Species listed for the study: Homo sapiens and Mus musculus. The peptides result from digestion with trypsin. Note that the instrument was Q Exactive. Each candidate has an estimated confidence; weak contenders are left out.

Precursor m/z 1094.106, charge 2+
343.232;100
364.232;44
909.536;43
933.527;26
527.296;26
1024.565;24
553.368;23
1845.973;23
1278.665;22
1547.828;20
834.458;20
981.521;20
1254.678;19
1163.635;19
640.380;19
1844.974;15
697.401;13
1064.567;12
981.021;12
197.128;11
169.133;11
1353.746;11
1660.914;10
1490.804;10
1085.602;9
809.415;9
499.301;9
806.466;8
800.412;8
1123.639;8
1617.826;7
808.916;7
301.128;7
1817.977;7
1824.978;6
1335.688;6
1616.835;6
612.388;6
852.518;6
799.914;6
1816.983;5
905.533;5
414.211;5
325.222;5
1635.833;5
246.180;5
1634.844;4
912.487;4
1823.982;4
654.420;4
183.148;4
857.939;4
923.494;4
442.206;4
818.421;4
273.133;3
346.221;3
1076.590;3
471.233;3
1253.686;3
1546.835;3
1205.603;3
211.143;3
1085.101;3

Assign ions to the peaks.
{"y_2": 246.180, "y_3": 343.232, "y_5": 553.368, "y_6": 654.420, "y_8": 852.518, "y_9": 909.536, "y_10": 1024.565, "y_11": 1123.639, "y_12": 1254.678, "y_13": 1353.746, "y_14": 1490.804, "y_15": 1547.828, "y_16": 1660.914, "y_17": 1823.982, "y_17 2+": 912.487, "y_18 2+": 981.021, "b_3": 364.232, "b_4": 527.296, "b_5": 640.380, "b_6": 697.401, "b_7": 834.458, "b_8": 933.527, "b_9": 1064.567, "b_10": 1163.635, "b_11": 1278.665, "b_12": 1335.688, "b_15": 1634.844, "b_17": 1844.974, "y_3-H2O": 325.222, "b_3-H2O": 346.221, "b_15-H2O": 1616.835, "b_15-NH3": 1617.826, "b_15-H2O 2+": 808.916, "b_15-NH3 2+": 809.415, "b_16-NH3 2+": 857.939, "a_4": 499.301, "a_5": 612.388, "a_7": 806.466, "a_8": 905.533, "a_17": 1816.983, "prec-H2O 2+": 1085.101, "prec-NH3 2+": 1085.602, "int PV-CO": 169.133, "int PI-CO": 183.148, "int PV": 197.128, "int PI": 211.143, "int HY-CO": 273.133, "int HY": 301.128, "int LHY": 414.211, "int HYLG": 471.233, "y_18 2+ iso1": 981.521, "a_17 iso1": 1817.977, "y_17 iso1": 1824.978, "b_17 iso1": 1845.973}

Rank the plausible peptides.
LLHYLGHVMVN(+0.98)GPTTPIPVK
Match confidence: almost certain
Also possible: -

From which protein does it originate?
Pyruvate carboxylase, mitochondrial (PC, P11498, Homo sapiens), residues 500 to 519.

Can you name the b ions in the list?
b3, b4, b5, b6, b7, b8, b9, b10, b11, b12, b15 and b17.

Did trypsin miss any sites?
No, none.